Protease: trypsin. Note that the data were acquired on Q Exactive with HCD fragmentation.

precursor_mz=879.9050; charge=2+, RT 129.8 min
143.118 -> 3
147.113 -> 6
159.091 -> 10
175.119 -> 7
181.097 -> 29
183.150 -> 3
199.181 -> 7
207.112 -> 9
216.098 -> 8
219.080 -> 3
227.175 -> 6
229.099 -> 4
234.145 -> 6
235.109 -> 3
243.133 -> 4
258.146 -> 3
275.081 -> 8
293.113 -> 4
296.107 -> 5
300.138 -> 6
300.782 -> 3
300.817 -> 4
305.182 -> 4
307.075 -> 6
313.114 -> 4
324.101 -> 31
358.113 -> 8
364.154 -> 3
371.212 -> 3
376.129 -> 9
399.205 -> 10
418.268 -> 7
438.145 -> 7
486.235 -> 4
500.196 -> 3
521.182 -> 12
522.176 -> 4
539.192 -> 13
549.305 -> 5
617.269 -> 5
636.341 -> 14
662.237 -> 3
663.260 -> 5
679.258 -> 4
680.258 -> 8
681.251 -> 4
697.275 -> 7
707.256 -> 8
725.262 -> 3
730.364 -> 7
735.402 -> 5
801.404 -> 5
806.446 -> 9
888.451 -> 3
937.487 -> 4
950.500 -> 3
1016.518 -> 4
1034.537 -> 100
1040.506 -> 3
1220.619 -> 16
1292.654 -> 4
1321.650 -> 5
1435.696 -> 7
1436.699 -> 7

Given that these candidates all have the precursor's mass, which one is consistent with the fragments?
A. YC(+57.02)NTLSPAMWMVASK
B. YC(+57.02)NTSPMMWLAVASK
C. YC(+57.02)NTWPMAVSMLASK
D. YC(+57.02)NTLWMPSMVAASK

Which one? C, YC(+57.02)NTWPMAVSMLASK. b and y ions matched: 9 for A, 9 for B, 17 for C and 9 for D.

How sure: secure
Identified fragments: 147.113 = y_1 | 159.091 = W immonium | 216.098 = NT internal | 219.080 = SM internal | 229.099 = PM internal | 234.145 = y_2 | 258.146 = AVS internal | 275.081 = C(+57.02)N internal | 296.107 = a_2 | 300.138 = PMA internal | 305.182 = y_3 | 324.101 = b_2 | 376.129 = C(+57.02)NT internal | 399.205 = PMAV internal | 418.268 = y_4 | 438.145 = b_3 | 486.235 = PMAVS internal | 521.182 = b_4-H2O | 539.192 = b_4 | 549.305 = y_5 | 636.341 = y_6 | 697.275 = a_5 | 707.256 = b_5-H2O | 725.262 = b_5 | 735.402 = y_7 | 806.446 = y_8 | 937.487 = y_9 | 1016.518 = y_10-H2O | 1034.537 = y_10 | 1220.619 = y_11 | 1321.650 = y_12 | 1435.696 = y_13 | 1436.699 = y_13 isotope